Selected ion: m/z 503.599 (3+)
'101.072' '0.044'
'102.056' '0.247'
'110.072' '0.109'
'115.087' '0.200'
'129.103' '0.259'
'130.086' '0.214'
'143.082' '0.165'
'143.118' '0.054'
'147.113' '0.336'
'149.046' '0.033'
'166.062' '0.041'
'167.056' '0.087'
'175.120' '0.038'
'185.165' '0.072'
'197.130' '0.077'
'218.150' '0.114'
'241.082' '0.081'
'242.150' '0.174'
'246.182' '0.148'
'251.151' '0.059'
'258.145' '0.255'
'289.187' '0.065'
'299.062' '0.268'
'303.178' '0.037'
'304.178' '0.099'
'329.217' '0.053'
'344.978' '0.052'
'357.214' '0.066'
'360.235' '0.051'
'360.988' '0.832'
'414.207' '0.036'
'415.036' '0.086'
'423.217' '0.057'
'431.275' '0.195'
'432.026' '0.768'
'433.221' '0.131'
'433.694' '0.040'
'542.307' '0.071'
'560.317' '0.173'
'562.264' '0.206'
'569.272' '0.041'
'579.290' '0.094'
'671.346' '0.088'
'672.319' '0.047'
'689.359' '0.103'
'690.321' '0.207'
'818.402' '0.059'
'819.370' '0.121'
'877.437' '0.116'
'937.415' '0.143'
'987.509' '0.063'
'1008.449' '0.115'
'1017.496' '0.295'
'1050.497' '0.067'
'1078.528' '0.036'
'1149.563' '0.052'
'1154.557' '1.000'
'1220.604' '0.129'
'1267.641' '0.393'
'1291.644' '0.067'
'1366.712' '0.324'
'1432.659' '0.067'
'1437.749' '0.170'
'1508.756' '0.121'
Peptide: AAVIHANREEEAAK, probability 0.99
Mods: none
Elemental formula: C63H105N21O22
Calculated monoisotopic mass: 1507.7743 Da
Share of listed intensity explained: 44%
Cleavages seen: 8 of 13
Taxon: Bacillus subtilis
Neutral mass: 1507.775 Da
Assignments: 147.113 [y1], 218.150 [y2], 289.187 [y3], 1017.496 [y9], 1154.557 [y10], 1267.641 [y11], 423.217 [y11 3+], 1366.712 [y12], 1437.749 [y13], 143.082 [b2], 242.150 [b3], 1220.604 [b11], 1291.644 [b12], 129.103 [y1-H2O], 130.086 [y1-NH3], 569.272 [y10-NH3 2+], 115.087 [a2], 102.056 [E immonium], 110.072 [H immonium]

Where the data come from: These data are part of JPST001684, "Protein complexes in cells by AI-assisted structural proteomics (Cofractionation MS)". Sample source (organism): Bacillus subtilis subsp. subtilis str. 168. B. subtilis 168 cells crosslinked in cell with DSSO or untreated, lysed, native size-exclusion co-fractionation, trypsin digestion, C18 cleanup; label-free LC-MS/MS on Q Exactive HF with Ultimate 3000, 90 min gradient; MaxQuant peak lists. The sample: strain: 168. Digestion enzyme: trypsin.